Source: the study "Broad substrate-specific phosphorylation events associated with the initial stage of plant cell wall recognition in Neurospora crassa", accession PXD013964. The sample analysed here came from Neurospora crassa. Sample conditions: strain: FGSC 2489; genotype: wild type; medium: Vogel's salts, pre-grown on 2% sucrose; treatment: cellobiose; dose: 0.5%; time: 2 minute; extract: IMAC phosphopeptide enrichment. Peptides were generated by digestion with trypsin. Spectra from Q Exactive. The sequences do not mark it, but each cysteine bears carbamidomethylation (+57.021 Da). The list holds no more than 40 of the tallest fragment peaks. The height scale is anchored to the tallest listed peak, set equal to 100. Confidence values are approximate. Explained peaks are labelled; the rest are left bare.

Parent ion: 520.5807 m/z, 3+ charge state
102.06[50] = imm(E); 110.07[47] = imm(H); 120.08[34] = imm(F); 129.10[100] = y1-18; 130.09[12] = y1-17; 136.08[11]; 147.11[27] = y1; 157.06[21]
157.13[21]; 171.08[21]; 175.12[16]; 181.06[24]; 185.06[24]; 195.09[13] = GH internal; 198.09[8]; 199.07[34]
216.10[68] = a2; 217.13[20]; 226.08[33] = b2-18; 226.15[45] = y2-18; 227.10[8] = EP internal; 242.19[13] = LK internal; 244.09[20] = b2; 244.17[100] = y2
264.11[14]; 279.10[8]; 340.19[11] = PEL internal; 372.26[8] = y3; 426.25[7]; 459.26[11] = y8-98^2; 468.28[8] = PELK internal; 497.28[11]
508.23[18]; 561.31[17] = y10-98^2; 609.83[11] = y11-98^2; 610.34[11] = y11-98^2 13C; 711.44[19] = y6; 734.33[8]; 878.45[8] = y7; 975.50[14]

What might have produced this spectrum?
1. NEPFGHS[+79.9663]PELKPK - 99%